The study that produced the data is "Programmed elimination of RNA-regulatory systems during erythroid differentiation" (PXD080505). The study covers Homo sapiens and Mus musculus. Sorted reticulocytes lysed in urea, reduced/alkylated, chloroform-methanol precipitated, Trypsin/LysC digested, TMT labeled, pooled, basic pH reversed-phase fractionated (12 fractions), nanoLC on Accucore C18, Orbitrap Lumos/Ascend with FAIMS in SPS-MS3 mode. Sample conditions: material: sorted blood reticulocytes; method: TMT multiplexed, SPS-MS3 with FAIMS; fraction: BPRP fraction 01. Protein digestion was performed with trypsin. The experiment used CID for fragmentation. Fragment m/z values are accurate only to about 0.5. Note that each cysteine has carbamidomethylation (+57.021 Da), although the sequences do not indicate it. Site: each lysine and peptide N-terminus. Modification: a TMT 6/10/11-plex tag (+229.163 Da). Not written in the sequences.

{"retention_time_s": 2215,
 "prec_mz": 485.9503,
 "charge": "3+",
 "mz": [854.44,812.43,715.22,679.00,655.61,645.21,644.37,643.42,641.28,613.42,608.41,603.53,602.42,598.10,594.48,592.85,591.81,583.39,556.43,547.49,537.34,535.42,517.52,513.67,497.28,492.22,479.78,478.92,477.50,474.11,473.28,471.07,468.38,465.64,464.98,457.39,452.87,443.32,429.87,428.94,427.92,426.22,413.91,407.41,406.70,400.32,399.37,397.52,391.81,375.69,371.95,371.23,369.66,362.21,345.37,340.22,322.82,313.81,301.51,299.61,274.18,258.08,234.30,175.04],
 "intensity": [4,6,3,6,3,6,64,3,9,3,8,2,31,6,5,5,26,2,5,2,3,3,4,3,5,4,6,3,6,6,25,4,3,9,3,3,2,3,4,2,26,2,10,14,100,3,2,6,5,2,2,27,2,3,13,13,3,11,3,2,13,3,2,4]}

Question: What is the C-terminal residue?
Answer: The residue is arginine (R).

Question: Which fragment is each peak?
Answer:
175.04  y1
274.18  y2
345.37  y3
473.28  y4
602.42  y5
812.43  y7
406.70  y7(2+)
644.37  b4
371.23  b5(2+)
854.44  b6
427.92  b6(2+)
591.81  b9(2+)
641.28  b10(2+)
497.28  b3-H2O
474.11  y4+i
603.53  y5+i
645.21  b4+i

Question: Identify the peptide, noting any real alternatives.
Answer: {"LATEPLEQAVR": "very strong"}

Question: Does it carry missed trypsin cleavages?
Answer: No site was missed.